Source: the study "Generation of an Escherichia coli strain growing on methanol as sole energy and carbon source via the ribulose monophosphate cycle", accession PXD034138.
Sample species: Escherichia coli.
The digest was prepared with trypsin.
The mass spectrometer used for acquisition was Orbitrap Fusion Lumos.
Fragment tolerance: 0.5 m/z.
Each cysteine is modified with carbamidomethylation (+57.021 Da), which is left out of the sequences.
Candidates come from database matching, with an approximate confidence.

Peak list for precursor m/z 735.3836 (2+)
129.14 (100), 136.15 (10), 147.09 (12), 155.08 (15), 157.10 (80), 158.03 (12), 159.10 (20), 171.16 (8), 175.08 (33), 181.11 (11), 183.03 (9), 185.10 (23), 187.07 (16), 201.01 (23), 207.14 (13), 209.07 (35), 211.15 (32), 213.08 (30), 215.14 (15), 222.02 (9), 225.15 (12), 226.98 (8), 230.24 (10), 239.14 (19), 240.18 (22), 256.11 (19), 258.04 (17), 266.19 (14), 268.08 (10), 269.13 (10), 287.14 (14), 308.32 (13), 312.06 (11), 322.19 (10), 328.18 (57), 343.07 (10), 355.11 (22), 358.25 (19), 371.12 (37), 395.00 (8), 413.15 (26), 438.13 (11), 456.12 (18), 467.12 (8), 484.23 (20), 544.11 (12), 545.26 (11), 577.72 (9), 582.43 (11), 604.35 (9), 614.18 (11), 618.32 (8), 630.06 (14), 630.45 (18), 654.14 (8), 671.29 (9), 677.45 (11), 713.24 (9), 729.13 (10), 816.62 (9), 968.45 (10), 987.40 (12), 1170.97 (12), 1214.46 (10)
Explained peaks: 147.09 = y1, 355.11 = y3, 456.12 = y4, 630.45 = y6, 1214.46 = y11, 157.10 = b1, 256.11 = b2, 371.12 = b3, 484.23 = b4, 201.01 = y2-NH3, 438.13 = y4-H2O, 968.45 = y9-H2O, 129.14 = a1, 343.07 = a3
Sequence: [Carbamyl]-LVDIEQVSSTHAK
Conf.: 90%
Theoretical neutral mass: 1468.7522 Da | Precursor mass error: +0.3 ppm | Explained intensity: 34% | Precursor neutral mass: 1468.753 Da | Residues the ladder does not order: E5-V7, H11-A12